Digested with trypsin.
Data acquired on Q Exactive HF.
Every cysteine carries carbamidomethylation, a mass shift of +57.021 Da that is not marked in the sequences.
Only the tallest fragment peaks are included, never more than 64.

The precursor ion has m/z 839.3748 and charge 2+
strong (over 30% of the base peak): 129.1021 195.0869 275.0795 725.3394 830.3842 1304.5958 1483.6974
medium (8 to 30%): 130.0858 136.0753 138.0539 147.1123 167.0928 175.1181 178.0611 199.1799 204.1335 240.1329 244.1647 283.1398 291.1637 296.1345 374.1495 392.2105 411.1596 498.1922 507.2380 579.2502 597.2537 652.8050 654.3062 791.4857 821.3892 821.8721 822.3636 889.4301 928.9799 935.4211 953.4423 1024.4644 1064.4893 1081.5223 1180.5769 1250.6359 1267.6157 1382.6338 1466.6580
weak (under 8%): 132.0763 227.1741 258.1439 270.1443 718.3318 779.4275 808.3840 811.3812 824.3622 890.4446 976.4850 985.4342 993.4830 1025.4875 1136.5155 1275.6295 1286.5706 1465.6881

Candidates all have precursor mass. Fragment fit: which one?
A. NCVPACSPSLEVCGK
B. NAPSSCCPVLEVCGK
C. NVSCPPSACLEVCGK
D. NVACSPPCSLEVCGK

Candidate A. Counting the matched b and y ions gives 9 for A, 3 for B, 2 for C and 2 for D.

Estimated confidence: 0.99
Explained peaks: y1-H2O at 129.1021; y1-NH3 at 130.0858; y1 at 147.1123; y2 at 204.1335; b2 at 275.0795; b3 at 374.1495; y12^2 at 652.8050; precursor-H2O^2 at 830.3842; y8 at 889.4301; y9 at 976.4850; y10 at 1136.5155; y12-H2O at 1286.5706; y12 at 1304.5958